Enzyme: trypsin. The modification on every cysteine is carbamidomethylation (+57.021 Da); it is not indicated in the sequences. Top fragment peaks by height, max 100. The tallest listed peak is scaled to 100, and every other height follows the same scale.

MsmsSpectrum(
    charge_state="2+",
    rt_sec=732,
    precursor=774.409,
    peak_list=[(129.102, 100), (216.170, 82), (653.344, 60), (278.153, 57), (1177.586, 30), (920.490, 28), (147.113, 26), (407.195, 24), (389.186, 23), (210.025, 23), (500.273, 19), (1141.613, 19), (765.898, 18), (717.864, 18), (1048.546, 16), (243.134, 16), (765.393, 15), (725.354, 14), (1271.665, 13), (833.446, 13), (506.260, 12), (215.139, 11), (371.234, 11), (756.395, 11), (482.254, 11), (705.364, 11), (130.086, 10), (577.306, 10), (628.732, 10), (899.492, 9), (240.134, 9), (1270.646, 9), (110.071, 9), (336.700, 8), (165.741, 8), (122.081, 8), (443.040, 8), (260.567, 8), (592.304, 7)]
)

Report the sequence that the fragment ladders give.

A neutral mass of 1546.803 Da follows from the precursor at m/z 774.409 with charge 2+.

y series, reading in from the C-terminus, initial value water plus a proton (19.018):
y1 147.113: +128.095 = K
y2 278.153: +131.040 = M
y3 407.195: +129.042 = E
y4 506.260: +99.065 = V
y5 577.306: +71.046 = A
y6 705.364: +128.058 = Q
y7 833.446: +128.082 = K
y8 920.490: +87.044 = S
y9 1048.546: +128.056 = Q
y10 1177.586: +129.040 = E
Step from the last y ion to MH+: 370.22 = unidentified residues

b series (read from the N-terminus; start 1.007, a proton):
b2 243.134: +242.127 = a gap that may be E + L/I, or K + N (this step gives no order)
b3 371.234: +128.100 = K
b4 500.273: +129.039 = E
b(n) 1141.613: +641.340 = unidentified residues
b(n) 1270.646: +129.033 = E
What remains between the final b ion and the whole peptide (MH+, less water)? 259.15 = a gap that may be K + M (this step gives no order)

That gives <gap 242.127>KEQSKQAVEMK; these steps do not settle the rest.

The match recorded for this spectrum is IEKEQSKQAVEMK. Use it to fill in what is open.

242.127 Da is IE, whose residues add up to 242.127.
Peptide mass: 1546.802 Da (calculated).

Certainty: firm, 99%
Peak assignments: 129.102 y1-H2O; 653.344 y11²⁺; 278.153 y2; 1177.586 y10; 920.490 y8; 147.113 y1; 407.195 y3; 389.186 y3-H2O; 500.273 b4; 1141.613 b10; 765.898 p-NH3²⁺; 717.864 y12²⁺; 1048.546 y9; 243.134 b2; 765.393 p-H2O²⁺; 833.446 y7; 506.260 y4; 215.139 a2; 371.234 b3; 482.254 b4-H2O; 705.364 y6; 130.086 y1-NH3; 577.306 y5; 1270.646 b11